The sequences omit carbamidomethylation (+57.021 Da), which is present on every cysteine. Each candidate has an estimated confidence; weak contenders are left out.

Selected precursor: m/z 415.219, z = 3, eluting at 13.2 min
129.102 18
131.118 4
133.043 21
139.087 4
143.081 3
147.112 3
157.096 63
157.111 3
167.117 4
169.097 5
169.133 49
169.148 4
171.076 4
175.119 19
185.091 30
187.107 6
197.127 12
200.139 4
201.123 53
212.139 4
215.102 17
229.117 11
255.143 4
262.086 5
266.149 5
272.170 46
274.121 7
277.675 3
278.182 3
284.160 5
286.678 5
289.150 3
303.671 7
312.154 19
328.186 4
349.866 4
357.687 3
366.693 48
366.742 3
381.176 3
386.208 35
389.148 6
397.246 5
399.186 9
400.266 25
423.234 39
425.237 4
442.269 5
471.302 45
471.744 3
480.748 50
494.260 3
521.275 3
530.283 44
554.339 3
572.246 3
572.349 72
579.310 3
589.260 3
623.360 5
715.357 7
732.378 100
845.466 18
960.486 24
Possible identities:
- SPVDICTAKPR: 99%
Modifications: only the fixed ones
Calculated mass: 1242.6391 Da
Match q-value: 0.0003
From protein: Antithrombin-III (SERPINC1, P01008)
Precursor neutral mass: 1242.635 Da
Specificity: one end was not made by the enzyme
Order taken from the database: none
Explained peaks: y1 175.119, y2 272.170, y3 400.266, y4 471.302, y5 572.349, y5^2+ 286.678, y6 732.378, y6^2+ 366.693, y7 845.466, y7^2+ 423.234, y8 960.486, y8^2+ 480.748, y9^2+ 530.283, y10^3+ 386.208, b2 185.091, b3 284.160, b4 399.186, y2-NH3 255.143, y5-H2O 554.339, y5-H2O^2+ 277.675, y6-NH3 715.357, y6-H2O^2+ 357.687, y8-H2O^2+ 471.744, y9-H2O^2+ 521.275, b3-H2O 266.149, b4-H2O 381.176, b5-H2O 494.260, a2 157.096, int PV-CO 169.133, int VD-CO 187.107, int PV 197.127, int AK 200.139, int DI-CO 201.123, int VD 215.102, int DI 229.117, int CT 262.086, int IC 274.121, int PVD 312.154, int VDI 328.186, int DIC 389.148, int PVDI 425.237, immonium C(cam) 133.043

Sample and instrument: The sample material stems from Homo sapiens. Experimental condition: material: cord blood serum; clinical group: HLA-conferred type 1 diabetes risk; time: birth. Digested with trypsin. Peptides were fragmented with HCD and the spectra were recorded on Q Exactive HF.